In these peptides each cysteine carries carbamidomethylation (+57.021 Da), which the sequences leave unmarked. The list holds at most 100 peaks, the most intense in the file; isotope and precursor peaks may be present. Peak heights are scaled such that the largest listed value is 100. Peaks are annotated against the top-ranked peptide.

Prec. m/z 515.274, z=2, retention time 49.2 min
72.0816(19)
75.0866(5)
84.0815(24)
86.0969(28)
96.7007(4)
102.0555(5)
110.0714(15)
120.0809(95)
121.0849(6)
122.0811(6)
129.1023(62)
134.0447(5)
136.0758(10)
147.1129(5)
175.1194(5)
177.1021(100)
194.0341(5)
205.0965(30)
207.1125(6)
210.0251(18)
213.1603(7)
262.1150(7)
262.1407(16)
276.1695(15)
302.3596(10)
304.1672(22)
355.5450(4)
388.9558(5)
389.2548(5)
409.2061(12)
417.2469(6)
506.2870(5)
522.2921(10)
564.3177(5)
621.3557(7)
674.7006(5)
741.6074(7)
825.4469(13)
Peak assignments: 134.04: y1 +D, 262.14: y2 +K, 409.21: y3 +F, 522.29: y4 +L, 621.36: y5 +V, 825.45: y7 +GF, 205.10: b2 +GF, 262.12: b3 +G, 177.10: a2, 213.16: int(VL), 276.17: int(FK), 389.25: int(LFK), 417.25: int(GFVL), 72.08: V immonium, 84.08: K-NH3 immonium, 86.10: L/I immonium, 120.08: F immonium, 121.08: F immonium M+1
ID: GFGFVLFKD - 0.99
Elemental formula: C52H72N10O12 | Calculated monoisotopic mass: 1028.5331 Da | Protein: Heterogeneous nuclear ribonucleoprotein D-like (HNRNPDL, O14979) | Measured neutral mass: 1028.533 Da

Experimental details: The sample is from Homo sapiens. Proteolysis was carried out with trypsin.